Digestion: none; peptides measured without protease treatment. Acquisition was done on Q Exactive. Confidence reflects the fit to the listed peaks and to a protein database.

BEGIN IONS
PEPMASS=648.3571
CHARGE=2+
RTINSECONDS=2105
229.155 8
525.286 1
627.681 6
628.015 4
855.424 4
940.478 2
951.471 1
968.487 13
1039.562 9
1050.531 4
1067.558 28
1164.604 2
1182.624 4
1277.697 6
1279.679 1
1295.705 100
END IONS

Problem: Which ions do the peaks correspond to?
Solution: y2 = 229.155, b4 = 525.286, b8-NH3 = 951.471, b8 = 968.487, a9 = 1039.562, b9-NH3 = 1050.531, b9 = 1067.558, b10 = 1164.604, p = 1295.705

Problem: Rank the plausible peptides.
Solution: RPRDSNELVPL
ID confidence: 0.99

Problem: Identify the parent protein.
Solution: Neutrophil cytosol factor 2 (NCF2, P19878), residues 395 to 405.

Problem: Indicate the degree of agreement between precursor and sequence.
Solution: The m/z calculates to 648.3570, so the error is +0.2 ppm.